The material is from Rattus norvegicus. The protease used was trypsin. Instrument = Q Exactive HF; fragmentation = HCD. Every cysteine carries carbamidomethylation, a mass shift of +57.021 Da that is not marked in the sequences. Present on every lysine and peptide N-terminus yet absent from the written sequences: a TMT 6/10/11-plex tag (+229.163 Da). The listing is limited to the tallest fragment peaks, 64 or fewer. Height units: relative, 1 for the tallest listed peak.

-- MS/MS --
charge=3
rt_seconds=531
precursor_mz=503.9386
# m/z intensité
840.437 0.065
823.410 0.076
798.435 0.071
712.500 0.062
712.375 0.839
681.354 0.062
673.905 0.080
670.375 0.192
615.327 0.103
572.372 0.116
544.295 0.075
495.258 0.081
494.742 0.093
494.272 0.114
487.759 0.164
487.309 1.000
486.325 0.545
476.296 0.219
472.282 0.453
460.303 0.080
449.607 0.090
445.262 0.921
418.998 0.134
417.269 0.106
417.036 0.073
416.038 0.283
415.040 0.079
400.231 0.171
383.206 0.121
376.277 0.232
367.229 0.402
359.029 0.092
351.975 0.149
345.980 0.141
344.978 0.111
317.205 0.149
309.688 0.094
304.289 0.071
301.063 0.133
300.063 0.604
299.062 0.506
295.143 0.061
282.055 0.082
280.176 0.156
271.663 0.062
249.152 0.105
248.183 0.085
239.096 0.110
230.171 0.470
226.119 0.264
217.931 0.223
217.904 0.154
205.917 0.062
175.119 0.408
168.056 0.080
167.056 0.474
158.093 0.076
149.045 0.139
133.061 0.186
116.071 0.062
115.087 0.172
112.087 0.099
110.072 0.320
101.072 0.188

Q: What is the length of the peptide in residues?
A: Residue count: 11.

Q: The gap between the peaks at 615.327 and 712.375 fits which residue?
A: The interval measures 97.048 and matches proline (P), residue mass 97.053.

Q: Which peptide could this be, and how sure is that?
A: SQPQQPSQPQR
Estimated confidence: near certain, 99%

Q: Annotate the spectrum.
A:
y1 +R 175.119
y3 +PQ 400.231
y5 +SQ 615.327
y6 +P 712.375
y7 +Q 840.437
b1 +S 317.205
b2 +Q 445.262
b4 +PQ 670.375
b5 +Q 798.435
y1-NH3 158.093
y3-NH3 383.206
y7-NH3 823.410
a2 417.269
imm Q 101.072
imm R-NH3 112.087
cleaved tag 230.171

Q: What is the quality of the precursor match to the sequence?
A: Against the calculated m/z of 503.9372, the error is +2.7 ppm.

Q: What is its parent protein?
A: EMSY transcriptional repressor, BRCA2 interacting (Emsy, A0A8I6ATJ6), residues 879 to 889.

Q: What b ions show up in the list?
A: b1, b2, b4 and b5.

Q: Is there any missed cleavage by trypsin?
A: Count: 0.